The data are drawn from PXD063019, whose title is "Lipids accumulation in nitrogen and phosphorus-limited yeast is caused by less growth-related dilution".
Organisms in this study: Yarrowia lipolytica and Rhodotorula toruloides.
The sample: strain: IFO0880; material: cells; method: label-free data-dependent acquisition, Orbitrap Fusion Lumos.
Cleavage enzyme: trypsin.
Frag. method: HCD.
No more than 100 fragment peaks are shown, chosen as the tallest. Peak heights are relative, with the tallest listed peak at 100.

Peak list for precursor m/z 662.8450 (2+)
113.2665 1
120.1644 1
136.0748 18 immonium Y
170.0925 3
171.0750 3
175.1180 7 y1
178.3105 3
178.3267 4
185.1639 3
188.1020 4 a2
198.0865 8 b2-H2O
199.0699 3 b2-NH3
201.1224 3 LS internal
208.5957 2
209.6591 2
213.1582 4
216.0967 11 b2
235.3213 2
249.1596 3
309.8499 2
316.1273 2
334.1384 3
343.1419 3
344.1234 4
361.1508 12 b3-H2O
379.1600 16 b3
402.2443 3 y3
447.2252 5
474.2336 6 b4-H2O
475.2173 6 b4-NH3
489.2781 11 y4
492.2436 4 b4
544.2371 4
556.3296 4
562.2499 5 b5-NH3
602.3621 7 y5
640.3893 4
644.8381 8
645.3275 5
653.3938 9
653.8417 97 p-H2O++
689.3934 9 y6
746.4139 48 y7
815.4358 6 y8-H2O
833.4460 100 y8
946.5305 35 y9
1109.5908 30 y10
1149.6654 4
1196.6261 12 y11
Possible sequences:
1. QSYLSGSLSNLR 99%
PTMs: none; Bonds covered: 10 of 11; Precursor neutral mass: 1323.675 Da; Order not shown by the fragments: N10-L11